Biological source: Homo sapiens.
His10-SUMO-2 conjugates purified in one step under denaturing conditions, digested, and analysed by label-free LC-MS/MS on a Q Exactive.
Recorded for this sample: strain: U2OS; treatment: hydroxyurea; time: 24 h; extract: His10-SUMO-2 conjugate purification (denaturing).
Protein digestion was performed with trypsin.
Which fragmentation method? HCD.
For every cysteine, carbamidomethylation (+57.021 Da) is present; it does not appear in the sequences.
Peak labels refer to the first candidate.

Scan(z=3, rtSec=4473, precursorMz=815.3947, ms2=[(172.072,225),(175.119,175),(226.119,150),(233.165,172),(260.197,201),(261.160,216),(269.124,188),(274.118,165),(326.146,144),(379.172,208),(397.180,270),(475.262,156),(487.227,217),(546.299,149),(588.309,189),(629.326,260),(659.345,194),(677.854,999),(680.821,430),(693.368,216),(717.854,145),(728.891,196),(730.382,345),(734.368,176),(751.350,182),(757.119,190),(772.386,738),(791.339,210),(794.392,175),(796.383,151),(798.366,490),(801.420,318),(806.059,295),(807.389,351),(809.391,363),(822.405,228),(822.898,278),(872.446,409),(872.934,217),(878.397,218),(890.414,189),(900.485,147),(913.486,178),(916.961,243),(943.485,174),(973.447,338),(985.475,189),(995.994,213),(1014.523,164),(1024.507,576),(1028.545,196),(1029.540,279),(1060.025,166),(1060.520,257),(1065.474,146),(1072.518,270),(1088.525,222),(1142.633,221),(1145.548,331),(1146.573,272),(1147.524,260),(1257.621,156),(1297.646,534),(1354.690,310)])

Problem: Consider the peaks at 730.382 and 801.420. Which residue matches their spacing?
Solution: That is a gap of 71.038, so it matches alanine (A) (residue mass 71.037).

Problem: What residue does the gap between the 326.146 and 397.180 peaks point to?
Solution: Taking the difference yields 71.034, in agreement with alanine (A), residue mass 71.037.

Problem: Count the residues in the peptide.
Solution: Peptide length = 29 residues.

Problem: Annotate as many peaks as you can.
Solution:
- y1, 175.119
- y6, 588.309
- y7, 659.345
- y8, 730.382
- y9, 801.420
- y10, 872.446
- y11, 943.485
- y12, 1014.523
- y15, 1297.646
- y16(2+), 717.854
- y20(2+), 916.961
- y22(2+), 995.994
- y23(2+), 1024.507
- y24(2+), 1060.025
- y25(2+), 1088.525
- y27(2+), 1145.548
- y28(3+), 796.383
- b4, 269.124
- b5, 326.146
- b6, 397.180
- b14, 1147.524
- b18(2+), 751.350
- b6-18, 379.172
- precursor-18(3+), 809.391
- int. GGG, 172.072
- y24(2+) iso1, 1060.520

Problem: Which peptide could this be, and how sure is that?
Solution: {"GPGGGAGGTGPLMHPDAAAAAAAAAAAER": "99%"}